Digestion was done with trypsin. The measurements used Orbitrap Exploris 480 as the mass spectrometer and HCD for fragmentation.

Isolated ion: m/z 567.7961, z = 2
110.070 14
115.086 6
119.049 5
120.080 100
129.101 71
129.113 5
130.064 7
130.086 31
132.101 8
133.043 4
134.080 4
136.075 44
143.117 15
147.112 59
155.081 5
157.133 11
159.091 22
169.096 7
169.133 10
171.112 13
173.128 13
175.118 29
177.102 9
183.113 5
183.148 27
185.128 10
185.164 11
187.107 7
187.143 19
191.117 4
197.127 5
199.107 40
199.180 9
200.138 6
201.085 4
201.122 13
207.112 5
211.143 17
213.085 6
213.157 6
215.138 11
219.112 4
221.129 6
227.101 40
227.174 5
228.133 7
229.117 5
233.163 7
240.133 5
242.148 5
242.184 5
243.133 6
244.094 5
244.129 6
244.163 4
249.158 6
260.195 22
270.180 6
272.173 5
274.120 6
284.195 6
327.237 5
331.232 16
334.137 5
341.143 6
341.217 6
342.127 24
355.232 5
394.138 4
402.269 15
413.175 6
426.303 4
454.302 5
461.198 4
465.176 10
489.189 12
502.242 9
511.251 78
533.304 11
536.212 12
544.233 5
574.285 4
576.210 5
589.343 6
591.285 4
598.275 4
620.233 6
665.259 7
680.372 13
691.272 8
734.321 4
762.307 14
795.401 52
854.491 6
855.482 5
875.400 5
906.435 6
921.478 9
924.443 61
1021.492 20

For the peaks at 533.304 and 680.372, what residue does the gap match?
That is a gap of 147.068, so it matches phenylalanine (F) (residue mass 147.068).

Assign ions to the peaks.
y1	147.112
y2	260.195
y3	331.232
y4	402.269
y5	533.304
y6	680.372
y7	795.401
y8	924.443
y9	1021.492
y9 2+	511.251
b2	211.143
b8	875.400
y1-H2O	129.101
y1-NH3	130.086
y2-H2O	242.184
y8-H2O	906.435
y9-H2O 2+	502.242
a2	183.148
internal-AL-CO	157.133
internal-AL	185.128
internal-PE-CO	199.107
internal-PE	227.101
internal-MAA	274.120
internal-PED	342.127
internal-DFM	394.138
internal-DFMA	465.176
internal-PEDFM	620.233
internal-PEDFMA	691.272
Imm-F	120.080

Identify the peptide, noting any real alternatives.
LPEDFMAALK
Conf.: very strong
Alternatives: -